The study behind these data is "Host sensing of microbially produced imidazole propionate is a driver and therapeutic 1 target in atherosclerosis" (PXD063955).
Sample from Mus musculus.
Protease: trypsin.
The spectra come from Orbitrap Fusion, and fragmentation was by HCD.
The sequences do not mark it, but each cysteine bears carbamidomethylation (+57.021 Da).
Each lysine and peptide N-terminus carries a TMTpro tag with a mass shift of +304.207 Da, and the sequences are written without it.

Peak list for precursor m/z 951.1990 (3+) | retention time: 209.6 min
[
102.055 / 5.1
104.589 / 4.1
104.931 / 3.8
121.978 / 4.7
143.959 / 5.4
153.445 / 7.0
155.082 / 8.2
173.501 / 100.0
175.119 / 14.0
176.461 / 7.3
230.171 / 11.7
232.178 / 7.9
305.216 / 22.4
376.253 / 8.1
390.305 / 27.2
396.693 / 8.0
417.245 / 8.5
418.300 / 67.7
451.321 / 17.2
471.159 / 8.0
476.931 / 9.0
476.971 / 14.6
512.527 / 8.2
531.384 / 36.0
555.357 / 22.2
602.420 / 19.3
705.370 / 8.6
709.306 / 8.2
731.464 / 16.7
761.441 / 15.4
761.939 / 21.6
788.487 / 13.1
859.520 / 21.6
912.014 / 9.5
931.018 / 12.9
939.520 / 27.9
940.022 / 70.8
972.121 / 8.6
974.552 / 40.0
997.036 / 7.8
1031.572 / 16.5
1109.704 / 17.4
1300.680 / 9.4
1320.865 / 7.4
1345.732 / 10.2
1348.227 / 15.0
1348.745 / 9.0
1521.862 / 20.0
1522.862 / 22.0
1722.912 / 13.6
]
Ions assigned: 175.119 -> y1 +R, 417.245 -> y3 +LE, 1109.704 -> y6 +KIF, 555.357 -> y6++, 1521.862 -> y10, 761.441 -> y10++, 939.520 -> y14++, 997.036 -> y15++ +N(+0.98), 418.300 -> b1 +I, 531.384 -> b2 +I, 602.420 -> b3 +A, 731.464 -> b4 +E, 788.487 -> b5 +G, 859.520 -> b6 +A, 974.552 -> b7 +N(+0.98), 1031.572 -> b8 +G, 390.305 -> a1, 155.082 -> int(GP), 102.055 -> imm(E), 305.216 -> tag ion, 761.939 -> y10++ iso1, 1522.862 -> y10 iso1
Hits:
#1 IIAEGAN(+0.98)GPTTPEADKIFLER (0.99)
Chemical formula: C115[13C]14H209N27[15N]4O40; Theoretical neutral mass: 2850.5624 Da; Explained intensity: 54%; Bonds covered: 12 of 20; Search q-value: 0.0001; Measured neutral mass: 2850.575 Da